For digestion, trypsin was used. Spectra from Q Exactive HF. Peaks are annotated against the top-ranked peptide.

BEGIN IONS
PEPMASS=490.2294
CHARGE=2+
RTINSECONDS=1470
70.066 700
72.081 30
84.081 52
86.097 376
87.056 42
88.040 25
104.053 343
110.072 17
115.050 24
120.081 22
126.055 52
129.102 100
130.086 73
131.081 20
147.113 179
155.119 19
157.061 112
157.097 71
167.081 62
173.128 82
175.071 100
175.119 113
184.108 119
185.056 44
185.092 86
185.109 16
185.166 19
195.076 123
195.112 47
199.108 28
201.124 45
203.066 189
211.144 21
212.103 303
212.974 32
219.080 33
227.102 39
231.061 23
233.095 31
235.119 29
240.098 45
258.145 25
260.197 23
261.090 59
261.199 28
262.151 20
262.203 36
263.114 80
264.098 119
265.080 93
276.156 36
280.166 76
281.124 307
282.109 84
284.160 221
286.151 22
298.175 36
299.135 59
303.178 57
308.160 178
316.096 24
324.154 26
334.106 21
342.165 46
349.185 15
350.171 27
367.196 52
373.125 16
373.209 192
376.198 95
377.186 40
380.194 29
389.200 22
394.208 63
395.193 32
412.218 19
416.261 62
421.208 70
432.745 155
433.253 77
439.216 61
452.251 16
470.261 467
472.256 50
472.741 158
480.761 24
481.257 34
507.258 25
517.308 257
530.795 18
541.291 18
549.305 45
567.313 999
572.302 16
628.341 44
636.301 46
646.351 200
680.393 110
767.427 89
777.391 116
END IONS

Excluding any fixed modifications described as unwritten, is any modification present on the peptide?
None.

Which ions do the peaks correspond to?
imm. L/I 86.097, imm. D 88.040, imm. M 104.053, a2 175.071, y1 175.119, b2-H2O 185.056, b2 203.066, y2-NH3 286.151, y2 303.178, b3-H2O 316.096, b3 334.106, y6-H2O 2+ 380.194, y6 2+ 389.200, y3 416.261, y4 517.308, y5-H2O 628.341, y5 646.351, y6 777.391

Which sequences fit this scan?
SDMETLQR
Confidence in the match: confident
Further peaks fit a co-eluting peptide: NPSLPPPEK [z=2] - y1 147.113, b2 212.103, y2 276.156, b3 299.135, y3 373.209, b4 412.218, y4 470.261, y5 567.313, y6 680.393, y7 767.427